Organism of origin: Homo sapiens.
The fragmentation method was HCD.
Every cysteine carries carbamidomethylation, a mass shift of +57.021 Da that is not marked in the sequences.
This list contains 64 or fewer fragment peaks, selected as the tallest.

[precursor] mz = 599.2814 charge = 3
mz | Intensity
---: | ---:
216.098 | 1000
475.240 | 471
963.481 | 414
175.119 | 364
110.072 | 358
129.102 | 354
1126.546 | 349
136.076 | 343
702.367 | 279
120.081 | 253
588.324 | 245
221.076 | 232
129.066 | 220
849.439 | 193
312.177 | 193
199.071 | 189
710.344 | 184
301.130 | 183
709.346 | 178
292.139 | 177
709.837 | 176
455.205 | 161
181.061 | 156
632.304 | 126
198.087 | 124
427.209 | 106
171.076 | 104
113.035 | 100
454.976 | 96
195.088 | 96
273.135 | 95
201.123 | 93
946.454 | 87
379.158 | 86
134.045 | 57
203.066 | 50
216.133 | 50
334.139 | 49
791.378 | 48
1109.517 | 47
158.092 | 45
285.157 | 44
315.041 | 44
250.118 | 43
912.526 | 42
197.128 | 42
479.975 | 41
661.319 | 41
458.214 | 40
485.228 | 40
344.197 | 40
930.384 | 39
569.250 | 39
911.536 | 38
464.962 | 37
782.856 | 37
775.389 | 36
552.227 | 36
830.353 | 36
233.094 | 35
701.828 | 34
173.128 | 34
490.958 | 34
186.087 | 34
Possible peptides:
- TNYPGHYNFNIYHR | very strong
Formula: C83H110N24O22
Calculated monoisotopic mass: 1794.8227 Da
Precursor error: -0.2 ppm
Share of listed intensity explained: 68%
Bond coverage: 11 of 13
Order not fixed by the main ion series: T1-N2, P4-G5
Ions assigned:
y_1: 175.119
y_2: 312.177
y_3: 475.240
y_4: 588.324
y_5: 702.367
y_6: 849.439
y_7: 963.481
y_8: 1126.546
y_9(2+): 632.304
y_11(2+): 709.346
b_2: 216.098
b_3: 379.158
y_1-NH3: 158.092
y_3-NH3: 458.214
y_7-NH3: 946.454
y_8-NH3: 1109.517
b_2-H2O: 198.087
b_2-NH3: 199.071
int GH: 195.088
int HY-CO: 273.135
int PGH: 292.139
int HY: 301.130
int YPGH: 455.205
int PGHYN: 569.250
Imm-H: 110.072
Imm-F: 120.081
Imm-Y: 136.076